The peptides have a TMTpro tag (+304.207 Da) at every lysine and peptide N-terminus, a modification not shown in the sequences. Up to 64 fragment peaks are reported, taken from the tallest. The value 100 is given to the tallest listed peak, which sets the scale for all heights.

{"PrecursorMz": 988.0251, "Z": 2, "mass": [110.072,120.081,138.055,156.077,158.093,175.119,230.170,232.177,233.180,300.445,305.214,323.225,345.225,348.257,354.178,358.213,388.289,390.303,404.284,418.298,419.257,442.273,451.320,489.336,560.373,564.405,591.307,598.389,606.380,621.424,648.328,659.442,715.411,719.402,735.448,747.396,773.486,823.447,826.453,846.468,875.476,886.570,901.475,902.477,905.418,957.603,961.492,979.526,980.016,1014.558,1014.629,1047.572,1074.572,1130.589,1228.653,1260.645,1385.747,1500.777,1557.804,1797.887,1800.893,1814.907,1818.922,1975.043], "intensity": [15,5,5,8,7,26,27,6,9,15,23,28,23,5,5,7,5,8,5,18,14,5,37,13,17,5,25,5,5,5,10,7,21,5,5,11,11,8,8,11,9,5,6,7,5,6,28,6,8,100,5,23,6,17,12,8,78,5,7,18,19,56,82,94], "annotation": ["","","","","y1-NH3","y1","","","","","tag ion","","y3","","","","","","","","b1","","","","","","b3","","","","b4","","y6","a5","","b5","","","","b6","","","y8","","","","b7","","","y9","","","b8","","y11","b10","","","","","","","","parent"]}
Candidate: NGDGVVDIGELQEGLR (0.99)
Modifications: only the fixed ones
Chemical formula: C77[13C]7H140N22[15N]2O30
Monoisotopic mass: 1974.0343 Da
Precursor mass error: +0.7 ppm
Explained intensity: 40%
From protein: Mitochondrial adenyl nucleotide antiporter SLC25A24 (SLC25A24, Q6NUK1)
Residues whose order the peaks leave open: G2-D3, G9-E10, L11-E13, G14-L15

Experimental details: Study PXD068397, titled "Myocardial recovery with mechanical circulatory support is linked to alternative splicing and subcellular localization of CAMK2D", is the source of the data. organism=Homo sapiens. The digest was prepared with trypsin. MS used: Q Exactive HF-X. The software merged each recognised isotope cluster into one peak at charge 1.